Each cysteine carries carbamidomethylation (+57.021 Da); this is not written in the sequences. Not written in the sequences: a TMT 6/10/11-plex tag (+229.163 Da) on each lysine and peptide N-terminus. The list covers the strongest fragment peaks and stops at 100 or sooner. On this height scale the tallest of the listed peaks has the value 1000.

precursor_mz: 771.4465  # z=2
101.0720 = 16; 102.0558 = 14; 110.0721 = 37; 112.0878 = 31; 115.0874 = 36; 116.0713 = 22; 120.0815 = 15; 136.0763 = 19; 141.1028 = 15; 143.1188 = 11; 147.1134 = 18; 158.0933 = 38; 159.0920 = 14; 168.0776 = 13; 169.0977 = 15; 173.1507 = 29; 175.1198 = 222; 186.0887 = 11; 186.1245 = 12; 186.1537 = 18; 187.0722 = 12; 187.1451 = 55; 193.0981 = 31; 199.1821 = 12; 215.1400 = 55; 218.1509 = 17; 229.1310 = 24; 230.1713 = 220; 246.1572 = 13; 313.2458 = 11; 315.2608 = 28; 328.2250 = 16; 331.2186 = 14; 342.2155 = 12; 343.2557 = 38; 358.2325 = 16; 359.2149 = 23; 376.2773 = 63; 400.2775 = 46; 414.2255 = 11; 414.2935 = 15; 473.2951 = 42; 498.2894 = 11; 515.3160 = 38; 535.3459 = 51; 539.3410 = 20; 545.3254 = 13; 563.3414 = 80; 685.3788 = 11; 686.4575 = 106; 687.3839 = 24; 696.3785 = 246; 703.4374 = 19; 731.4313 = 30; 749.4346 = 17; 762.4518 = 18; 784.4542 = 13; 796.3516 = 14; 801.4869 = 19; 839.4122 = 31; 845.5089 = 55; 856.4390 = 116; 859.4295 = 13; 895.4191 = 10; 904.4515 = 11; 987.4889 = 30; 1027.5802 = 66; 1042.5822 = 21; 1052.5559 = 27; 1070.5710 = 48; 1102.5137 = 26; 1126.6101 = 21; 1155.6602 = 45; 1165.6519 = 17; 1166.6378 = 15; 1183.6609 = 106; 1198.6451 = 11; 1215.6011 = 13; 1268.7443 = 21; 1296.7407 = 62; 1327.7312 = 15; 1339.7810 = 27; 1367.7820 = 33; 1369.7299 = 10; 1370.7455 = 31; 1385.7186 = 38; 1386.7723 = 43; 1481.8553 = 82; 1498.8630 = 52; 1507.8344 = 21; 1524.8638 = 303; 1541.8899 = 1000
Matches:
1) ERPEDITLLAR - high, 99%
Mods: only the fixed ones
Precursor error: +0.6 ppm
Matched intensity: 54%
Bonds covered: 8 of 10
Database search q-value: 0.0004
Source protein: DNA-binding transcriptional regulator NtrC (ntrC, Q0K993)
Taxon: Cupriavidus necator
Residues the ladder does not order: P3-E4, I6-T7
Matched peaks: 175.1198 is y1 | 246.1572 is y2 | 686.4575 is y6 | 801.4869 is y7 | 1027.5802 is y9 | 359.2149 is b1 | 515.3160 is b2 | 856.4390 is b5 | 1070.5710 is b7 | 1183.6609 is b8 | 1296.7407 is b9 | 1367.7820 is b10 | 158.0933 is y1-17 | 229.1310 is y2-17 | 342.2155 is y3-17 | 784.4542 is y7-17 | 498.2894 is b2-17 | 839.4122 is b5-17 | 1052.5559 is b7-18 | 1165.6519 is b8-18 | 1166.6378 is b8-17 | 331.2186 is a1 | 1042.5822 is a7 | 1155.6602 is a8 | 1268.7443 is a9 | 1339.7810 is a10 | 1541.8899 is precursor | 328.2250 is int ITL | 102.0558 is immonium E | 112.0878 is immonium R-17 | 230.1713 is intact tag

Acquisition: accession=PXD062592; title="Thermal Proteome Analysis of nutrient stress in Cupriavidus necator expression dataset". Organism(s): Cupriavidus necator H16. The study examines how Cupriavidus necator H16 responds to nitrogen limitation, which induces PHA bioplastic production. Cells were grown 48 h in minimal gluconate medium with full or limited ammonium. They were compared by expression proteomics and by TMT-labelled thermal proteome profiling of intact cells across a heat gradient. Sample conditions: strain: H16; material: cells. Enzymatic digestion was performed using trypsin. Instrument: Q Exactive. Fragment peaks have been charge-reduced to 1+ wherever their charge could be determined.